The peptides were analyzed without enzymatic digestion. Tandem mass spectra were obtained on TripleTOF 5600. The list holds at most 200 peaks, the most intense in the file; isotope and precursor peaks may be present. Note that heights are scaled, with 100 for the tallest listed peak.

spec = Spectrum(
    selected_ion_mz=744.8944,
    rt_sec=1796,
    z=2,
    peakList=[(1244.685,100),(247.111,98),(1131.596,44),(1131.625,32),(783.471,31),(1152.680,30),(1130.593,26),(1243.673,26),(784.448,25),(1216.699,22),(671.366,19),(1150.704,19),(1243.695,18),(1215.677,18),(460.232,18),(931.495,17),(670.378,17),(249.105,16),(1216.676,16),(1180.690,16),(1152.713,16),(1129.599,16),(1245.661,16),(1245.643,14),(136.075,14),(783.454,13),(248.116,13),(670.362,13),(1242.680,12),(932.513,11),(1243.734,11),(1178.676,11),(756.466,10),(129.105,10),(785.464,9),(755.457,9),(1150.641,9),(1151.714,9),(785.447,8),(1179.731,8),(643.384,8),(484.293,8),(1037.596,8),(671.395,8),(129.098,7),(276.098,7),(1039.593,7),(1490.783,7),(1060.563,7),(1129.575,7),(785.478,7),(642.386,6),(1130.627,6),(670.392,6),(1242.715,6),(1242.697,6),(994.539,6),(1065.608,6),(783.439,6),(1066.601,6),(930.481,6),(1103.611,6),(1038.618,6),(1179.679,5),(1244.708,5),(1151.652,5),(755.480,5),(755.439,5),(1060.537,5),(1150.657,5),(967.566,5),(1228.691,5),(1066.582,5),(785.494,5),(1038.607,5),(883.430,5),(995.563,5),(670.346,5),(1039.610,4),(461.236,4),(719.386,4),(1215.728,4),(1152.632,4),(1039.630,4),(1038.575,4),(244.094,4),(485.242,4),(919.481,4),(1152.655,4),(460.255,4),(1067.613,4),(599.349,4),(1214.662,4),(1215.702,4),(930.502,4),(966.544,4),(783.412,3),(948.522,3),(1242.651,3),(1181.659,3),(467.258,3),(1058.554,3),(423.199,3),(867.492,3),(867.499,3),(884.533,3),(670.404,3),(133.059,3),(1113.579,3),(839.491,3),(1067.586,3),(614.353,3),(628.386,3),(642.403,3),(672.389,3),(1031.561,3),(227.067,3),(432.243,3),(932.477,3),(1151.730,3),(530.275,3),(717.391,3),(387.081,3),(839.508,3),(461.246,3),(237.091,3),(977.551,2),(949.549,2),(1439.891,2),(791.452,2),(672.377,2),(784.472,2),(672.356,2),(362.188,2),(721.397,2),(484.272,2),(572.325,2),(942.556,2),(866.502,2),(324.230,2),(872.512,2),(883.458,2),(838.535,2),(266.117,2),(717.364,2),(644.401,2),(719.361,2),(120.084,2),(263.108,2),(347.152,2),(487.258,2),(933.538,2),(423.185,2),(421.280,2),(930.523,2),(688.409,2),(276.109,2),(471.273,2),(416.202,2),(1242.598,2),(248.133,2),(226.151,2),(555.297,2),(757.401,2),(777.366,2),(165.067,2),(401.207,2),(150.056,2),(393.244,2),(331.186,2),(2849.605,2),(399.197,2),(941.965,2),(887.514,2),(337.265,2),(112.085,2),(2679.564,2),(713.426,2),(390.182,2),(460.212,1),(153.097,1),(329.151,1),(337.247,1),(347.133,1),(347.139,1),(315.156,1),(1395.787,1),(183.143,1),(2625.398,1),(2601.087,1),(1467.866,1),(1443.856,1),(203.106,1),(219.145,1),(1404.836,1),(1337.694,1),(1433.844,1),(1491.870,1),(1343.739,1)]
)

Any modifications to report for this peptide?
Yes, the peptide has oxidation on M8.

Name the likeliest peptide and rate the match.
RMATPLLM[Oxidation]QALPM (prob. 99%)

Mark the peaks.
150.056 -> y1, 247.111 -> y2, 932.513 -> y8, 1130.593 -> y10, 460.232 -> b4, 670.378 -> b6, 783.454 -> b7, 930.481 -> b8, 1058.554 -> b9, 1129.575 -> b10, 1242.680 -> b11, 670.362 -> b12 2+, 1066.601 -> y10-CH4SO, 1113.579 -> y10-NH3, 866.502 -> b8-CH4SO, 994.539 -> b9-CH4SO, 1178.676 -> b11-CH4SO, 331.186 -> a3, 432.243 -> a4, 755.457 -> a7, 1214.662 -> a11, 324.230 -> PLL internal, 347.139 -> M[Oxidation]QA internal, 112.085 -> Imm-R-NH3, 248.116 -> y2 isotope, 461.236 -> b4 isotope, 1067.613 -> y10-CH4SO isotope, 1179.679 -> b11-CH4SO isotope